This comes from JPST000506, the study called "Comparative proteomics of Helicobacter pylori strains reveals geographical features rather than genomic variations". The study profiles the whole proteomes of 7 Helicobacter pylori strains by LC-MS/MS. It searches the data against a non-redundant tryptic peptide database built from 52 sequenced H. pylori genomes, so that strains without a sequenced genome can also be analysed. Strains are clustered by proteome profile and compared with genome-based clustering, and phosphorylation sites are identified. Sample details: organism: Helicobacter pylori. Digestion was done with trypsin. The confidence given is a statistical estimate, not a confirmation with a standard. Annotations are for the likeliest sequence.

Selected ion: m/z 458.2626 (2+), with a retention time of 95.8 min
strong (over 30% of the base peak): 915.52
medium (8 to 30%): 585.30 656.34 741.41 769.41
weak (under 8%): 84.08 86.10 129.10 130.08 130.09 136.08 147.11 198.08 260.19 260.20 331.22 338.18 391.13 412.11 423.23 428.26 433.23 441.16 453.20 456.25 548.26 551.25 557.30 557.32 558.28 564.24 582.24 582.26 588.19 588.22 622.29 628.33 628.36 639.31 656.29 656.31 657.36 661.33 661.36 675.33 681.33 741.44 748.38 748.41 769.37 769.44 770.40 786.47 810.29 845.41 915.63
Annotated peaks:
| m/z | ion |
|---|---|
| 84.08 | Imm-K-NH3 |
| 86.10 | Imm-L/I |
| 147.11 | y1+ |
| 260.20 | y2+ |
| 428.26 | a3+ |
| 456.25 | b3+ |
| 585.30 | b4+ |
| 628.33 | y5-H2O+ |
| 639.31 | b5-NH3+ |
| 656.34 | b5+ |
| 741.41 | y6-H2O+ |
| 769.41 | b6+ |
| 915.52 | p+ |
Possible sequences:
* RLE[Carbamidomethyl]EALK (prob. 0.20)
* [Carbamidomethyl]-RLEEALK (prob. 0.10)
Positional isomers that this scan does not fully resolve.